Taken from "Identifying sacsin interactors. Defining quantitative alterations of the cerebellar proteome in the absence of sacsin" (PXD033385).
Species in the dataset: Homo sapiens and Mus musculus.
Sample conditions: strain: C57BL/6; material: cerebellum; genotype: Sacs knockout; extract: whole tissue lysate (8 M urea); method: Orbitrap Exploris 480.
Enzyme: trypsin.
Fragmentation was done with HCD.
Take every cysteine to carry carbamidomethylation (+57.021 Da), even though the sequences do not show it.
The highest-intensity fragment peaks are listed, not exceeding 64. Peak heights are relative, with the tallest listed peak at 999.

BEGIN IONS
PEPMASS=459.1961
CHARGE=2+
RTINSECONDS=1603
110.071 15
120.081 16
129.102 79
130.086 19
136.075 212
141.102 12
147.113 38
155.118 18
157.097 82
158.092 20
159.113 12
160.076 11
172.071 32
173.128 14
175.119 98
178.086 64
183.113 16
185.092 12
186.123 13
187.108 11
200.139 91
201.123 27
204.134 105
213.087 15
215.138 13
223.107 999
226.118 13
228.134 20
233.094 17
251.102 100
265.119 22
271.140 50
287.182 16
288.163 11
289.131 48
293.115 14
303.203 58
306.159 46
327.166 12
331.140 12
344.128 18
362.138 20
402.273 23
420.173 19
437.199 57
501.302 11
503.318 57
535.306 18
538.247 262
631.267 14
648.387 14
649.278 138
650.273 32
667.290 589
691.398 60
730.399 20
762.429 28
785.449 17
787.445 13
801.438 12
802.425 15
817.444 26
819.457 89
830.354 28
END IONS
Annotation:
175.119,y1
306.159,y2
437.199,y3
538.247,y4
667.290,y5
830.354,y6
251.102,b2
158.092,y1-NH3
289.131,y2-NH3
420.173,y3-NH3
649.278,y5-H2O
233.094,b2-H2O
362.138,b3-H2O
223.107,a2
265.119,YE-CO internal
293.115,YE internal
136.075,immonium Y
Proposed sequence: SYETMMR, 0.99
Mods: none | Matched intensity: 66% | Backbone bonds with an ion: 6 of 6 | Precursor neutral mass: 916.378 Da